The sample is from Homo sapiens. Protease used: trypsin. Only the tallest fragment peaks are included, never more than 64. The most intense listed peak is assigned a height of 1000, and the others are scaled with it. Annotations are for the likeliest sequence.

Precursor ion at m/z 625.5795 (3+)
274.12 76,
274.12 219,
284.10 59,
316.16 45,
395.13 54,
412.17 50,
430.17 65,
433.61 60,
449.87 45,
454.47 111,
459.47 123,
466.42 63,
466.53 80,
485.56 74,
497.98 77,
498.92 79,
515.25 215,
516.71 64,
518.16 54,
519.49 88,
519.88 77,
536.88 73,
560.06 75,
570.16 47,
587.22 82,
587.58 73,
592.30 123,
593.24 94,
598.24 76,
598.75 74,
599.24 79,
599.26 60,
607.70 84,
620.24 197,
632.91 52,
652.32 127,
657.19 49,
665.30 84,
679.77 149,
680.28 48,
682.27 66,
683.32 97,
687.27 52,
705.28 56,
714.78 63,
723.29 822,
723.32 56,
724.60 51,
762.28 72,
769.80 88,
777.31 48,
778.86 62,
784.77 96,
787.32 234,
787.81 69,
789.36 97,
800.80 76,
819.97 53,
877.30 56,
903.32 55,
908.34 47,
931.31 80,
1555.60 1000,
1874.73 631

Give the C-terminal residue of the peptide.
Arginine, written R.

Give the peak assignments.
515.25 y4, 652.32 y5 +H, 789.36 y6 +H, 516.71 y7(2+) +Y[+79.9663], 598.24 y8(2+) +Y, 679.77 y9(2+) +Y, 723.29 y10(2+) +S, 787.32 y11(2+) +Q, 430.17 b3 +DWQ, 714.78 y10-NH3(2+), 1555.60 y11-H2O, 284.10 b2-H2O, 412.17 b3-H2O, 274.12 a2, 1874.73 precursor, 518.16 int Y[+79.9663]HH, 570.16 int YYY[+79.9663]

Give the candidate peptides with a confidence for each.
#1 DWQSYYY[+79.9663]HHPQDR - probable
#2 DWQSYY[+79.9663]YHHPQDR - unlikely
Positional isomers that this scan does not fully resolve.

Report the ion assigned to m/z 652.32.
Ion y5 is the peak at m/z 652.32: the last 5 residues (HPQDR), charge 1+.